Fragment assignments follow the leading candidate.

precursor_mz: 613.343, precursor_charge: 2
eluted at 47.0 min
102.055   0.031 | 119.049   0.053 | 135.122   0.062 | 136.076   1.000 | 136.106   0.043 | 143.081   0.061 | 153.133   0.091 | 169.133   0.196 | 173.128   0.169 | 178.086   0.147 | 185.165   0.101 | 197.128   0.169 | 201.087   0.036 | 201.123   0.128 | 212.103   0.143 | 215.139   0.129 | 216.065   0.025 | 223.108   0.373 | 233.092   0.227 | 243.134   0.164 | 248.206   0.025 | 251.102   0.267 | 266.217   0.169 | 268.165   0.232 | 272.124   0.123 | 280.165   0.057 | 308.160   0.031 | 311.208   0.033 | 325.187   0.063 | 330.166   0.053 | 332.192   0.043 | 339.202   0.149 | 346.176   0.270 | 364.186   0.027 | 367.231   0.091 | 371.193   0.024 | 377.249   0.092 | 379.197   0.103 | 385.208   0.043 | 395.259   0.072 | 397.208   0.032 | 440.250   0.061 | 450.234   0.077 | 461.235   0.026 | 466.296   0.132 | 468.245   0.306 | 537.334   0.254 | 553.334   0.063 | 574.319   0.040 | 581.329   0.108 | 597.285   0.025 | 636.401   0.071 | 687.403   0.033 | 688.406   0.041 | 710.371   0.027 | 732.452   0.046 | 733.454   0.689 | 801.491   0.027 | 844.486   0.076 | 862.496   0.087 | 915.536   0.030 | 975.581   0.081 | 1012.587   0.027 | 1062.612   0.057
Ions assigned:
* 153.133 = y1+
* 266.217 = y2+
* 395.259 = y3+
* 466.296 = y4+
* 537.334 = y5+
* 636.401 = y6+
* 733.454 = y7+
* 367.231 = y7++
* 862.496 = y8+
* 975.581 = y9+
* 1062.612 = y10+
* 251.102 = b2+
* 364.186 = b3+
* 135.122 = y1-H2O+
* 136.106 = y1-NH3+
* 248.206 = y2-H2O+
* 377.249 = y3-H2O+
* 844.486 = y8-H2O+
* 233.092 = b2-H2O+
* 346.176 = b3-H2O+
* 223.108 = a2+
* 143.081 = int(AA)
* 169.133 = int(PV-CO)
* 173.128 = int(SL-CO)
* 197.128 = int(PV)
* 201.087 = int(AE)
* 201.123 = int(SL)
* 215.139 = int(LE-CO)
* 243.134 = int(LE)
* 268.165 = int(PVA)
* 272.124 = int(AAE)
* 330.166 = int(SLE)
* 339.202 = int(PVAA)
* 371.193 = int(VAAE)
* 385.208 = int(AAEL)
* 397.208 = int(EPVA)
* 468.245 = int(PVAAE)
* 581.329 = int(PVAAEL)
* 102.055 = imm. E
* 136.076 = imm. Y
Sequence: YSLEPVAAELK(+6.02), 99%
Modifications: a heavy SILAC label on K11
Theoretical neutral mass: 1224.6697 Da
Bonds covered: 10 of 10
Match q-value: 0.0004
Source protein: Phosphoglycerate kinase 1 (Pgk1, P09411)
Species: Mus musculus
Residues the ladder does not order: none

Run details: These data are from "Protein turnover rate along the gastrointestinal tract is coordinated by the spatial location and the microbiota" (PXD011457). Origin (species): Mus musculus. Experimental condition: treatment: germ-free. Peptides were generated by digestion with trypsin. Fragmentation by HCD.